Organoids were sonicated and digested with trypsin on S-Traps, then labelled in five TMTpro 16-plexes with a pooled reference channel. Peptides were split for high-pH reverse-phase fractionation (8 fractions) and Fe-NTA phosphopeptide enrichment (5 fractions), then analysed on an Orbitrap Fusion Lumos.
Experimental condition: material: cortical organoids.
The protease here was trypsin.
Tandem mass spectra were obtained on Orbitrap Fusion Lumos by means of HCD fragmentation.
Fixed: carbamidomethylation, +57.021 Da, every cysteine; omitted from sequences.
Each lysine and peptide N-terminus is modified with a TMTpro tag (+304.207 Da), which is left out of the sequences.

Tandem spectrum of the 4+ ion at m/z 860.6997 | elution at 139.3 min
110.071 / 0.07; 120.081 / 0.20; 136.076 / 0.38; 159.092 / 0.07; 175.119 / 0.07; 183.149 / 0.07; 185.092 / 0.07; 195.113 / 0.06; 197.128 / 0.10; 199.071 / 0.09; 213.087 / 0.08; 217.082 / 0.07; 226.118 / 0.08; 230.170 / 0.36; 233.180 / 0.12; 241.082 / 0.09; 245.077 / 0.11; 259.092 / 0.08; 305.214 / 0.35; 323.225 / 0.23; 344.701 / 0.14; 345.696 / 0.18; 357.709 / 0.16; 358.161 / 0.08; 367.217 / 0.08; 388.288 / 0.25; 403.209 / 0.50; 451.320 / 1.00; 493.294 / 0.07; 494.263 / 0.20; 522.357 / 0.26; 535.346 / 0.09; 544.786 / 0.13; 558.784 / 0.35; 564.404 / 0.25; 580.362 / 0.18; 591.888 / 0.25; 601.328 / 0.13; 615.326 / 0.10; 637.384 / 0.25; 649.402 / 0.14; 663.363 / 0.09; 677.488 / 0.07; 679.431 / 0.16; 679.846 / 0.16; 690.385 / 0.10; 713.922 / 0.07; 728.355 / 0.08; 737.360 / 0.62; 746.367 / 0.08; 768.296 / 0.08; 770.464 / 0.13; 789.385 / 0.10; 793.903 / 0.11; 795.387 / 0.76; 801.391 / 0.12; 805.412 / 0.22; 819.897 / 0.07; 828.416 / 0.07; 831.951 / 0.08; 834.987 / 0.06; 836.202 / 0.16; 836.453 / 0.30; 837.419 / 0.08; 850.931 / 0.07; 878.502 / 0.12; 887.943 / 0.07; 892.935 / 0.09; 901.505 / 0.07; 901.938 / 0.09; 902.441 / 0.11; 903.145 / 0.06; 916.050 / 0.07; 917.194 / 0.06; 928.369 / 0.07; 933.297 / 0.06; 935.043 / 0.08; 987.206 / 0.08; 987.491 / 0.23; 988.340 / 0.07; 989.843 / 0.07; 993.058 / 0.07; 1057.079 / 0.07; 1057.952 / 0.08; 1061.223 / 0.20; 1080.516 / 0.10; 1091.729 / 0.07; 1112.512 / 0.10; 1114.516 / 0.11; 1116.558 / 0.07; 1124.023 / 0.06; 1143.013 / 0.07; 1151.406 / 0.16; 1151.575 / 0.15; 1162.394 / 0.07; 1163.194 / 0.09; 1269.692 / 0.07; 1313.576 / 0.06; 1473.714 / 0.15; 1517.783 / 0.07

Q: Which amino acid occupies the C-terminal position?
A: K (lysine).

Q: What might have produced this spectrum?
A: RNDDIS[Phospho]ELEDLSELEDLKDAK
Posterior probability: 99%

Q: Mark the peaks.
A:
305.214 cleaved tag
345.696 b3++
358.161 int. LED
403.209 b4++
451.320 y1
494.263 b6-H3PO4++
522.357 y2
535.346 y4++
558.784 b7-H3PO4++
591.888 y5++
615.326 b8-H3PO4++
637.384 y3
649.402 y6++
679.846 b9-H3PO4++
690.385 b3
713.922 y7++
737.360 b10-H3PO4++
770.464 y8++
793.903 b11-H3PO4++
805.412 b4
834.987 y9++
836.202 prec-H3PO4++++
836.453 prec-H3PO4++++ M+1
837.419 b12-H3PO4++
878.502 y10++
901.938 b13-H3PO4++
902.441 b13-H3PO4++ M+1
935.043 y11++
1057.079 y13++
1080.516 b16-H3PO4++
1116.558 b7-H3PO4
1473.714 b10-H3PO4

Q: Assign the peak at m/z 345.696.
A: The peak at m/z 345.696 belongs to b3++, i.e. the first 3 residues (RND), charge 2+.

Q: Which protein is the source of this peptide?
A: SWI/SNF-related matrix-associated actin-dependent regulator of chromatin subfamily A containing DEAD/H box 1 (SMARCAD1, Q9H4L7), residues 141 to 161.